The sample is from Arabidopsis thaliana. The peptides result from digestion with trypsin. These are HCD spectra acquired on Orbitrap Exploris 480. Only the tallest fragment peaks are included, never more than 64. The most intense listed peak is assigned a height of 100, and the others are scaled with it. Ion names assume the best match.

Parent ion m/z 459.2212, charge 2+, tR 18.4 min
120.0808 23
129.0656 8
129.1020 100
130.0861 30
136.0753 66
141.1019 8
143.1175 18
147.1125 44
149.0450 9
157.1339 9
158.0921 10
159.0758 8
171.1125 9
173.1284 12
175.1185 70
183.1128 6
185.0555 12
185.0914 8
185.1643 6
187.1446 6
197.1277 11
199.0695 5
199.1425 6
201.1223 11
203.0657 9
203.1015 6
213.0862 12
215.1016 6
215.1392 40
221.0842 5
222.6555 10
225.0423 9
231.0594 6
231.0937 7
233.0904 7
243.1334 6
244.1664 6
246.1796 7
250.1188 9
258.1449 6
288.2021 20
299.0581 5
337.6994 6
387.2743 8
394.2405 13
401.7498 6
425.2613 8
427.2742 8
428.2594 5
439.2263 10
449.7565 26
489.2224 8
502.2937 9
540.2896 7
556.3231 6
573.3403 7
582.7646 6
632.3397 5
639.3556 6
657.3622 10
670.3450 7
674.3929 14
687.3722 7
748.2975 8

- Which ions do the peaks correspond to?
  y1	175.1185
y2	288.2021
y3	387.2743
y4	502.2937
y5	573.3403
y6	687.3722
b2	231.0594
y1-NH3	158.0921
y6-NH3	670.3450
a2	203.0657

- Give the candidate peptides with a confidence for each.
  1. DDNADVLR (prob. 0.99)

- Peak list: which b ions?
  b2.